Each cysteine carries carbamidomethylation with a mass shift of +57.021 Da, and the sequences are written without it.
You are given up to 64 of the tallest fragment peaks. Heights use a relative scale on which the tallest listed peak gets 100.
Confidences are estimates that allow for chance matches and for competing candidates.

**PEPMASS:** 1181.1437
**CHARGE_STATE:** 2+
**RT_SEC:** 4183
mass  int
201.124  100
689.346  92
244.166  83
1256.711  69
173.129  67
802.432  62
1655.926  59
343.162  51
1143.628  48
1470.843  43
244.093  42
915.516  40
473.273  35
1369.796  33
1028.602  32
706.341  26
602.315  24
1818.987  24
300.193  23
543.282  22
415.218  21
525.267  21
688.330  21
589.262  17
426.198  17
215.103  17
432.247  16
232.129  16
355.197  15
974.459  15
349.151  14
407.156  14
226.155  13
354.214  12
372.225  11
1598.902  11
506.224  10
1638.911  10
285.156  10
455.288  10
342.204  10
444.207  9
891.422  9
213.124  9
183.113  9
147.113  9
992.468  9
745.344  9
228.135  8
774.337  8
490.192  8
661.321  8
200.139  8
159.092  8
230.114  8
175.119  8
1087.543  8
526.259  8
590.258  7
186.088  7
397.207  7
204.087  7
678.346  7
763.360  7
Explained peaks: 147.113 y1; 244.166 y2; 372.225 y3; 473.273 y4; 602.315 y5; 689.346 y6; 802.432 y7; 915.516 y8; 1028.602 y9; 1143.628 y10; 1256.711 y11; 1369.796 y12; 1470.843 y13; 1598.902 y14; 1655.926 y15; 1818.987 y16; 201.124 b2; 300.193 b3; 415.218 b4; 543.282 b5; 706.341 b6; 763.360 b7; 891.422 b8; 992.468 b9; 226.155 y2-H2O; 354.214 y3-H2O; 355.197 y3-NH3; 1638.911 y15-NH3; 183.113 b2-H2O; 397.207 b4-H2O; 525.267 b5-H2O; 688.330 b6-H2O; 974.459 b9-H2O; 1087.543 b10-H2O; 173.129 a2; 678.346 a6; 186.088 internal-GQ; 215.103 internal-VD; 230.114 internal-QT; 244.093 internal-DQ; 342.204 internal-ILD; 343.162 internal-VDQ; 349.151 internal-QYG; 407.156 internal-DQY; 455.288 internal-ILDL; 506.224 internal-VDQY
Putative peptide: TVVDQYGQTILDLLLSETQPK (very likely, 90%)
PTMs: none
Molecular formula: C105H173N25O36
Calculated mass: 2360.2475 Da
Error: +10.7 ppm
Bonds covered: 19 of 20

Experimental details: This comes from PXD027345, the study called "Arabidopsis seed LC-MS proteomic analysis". The sample derives from Arabidopsis thaliana. Recorded for this sample: strain: Columbia-0; material: germinating seeds; genotype: wild type; extract: total protein, chloroform/methanol precipitation, tryptic digest. Proteins were subjected to digestion with trypsin. Spectra were acquired by HCD fragmentation; the instrument was Q Exactive HF.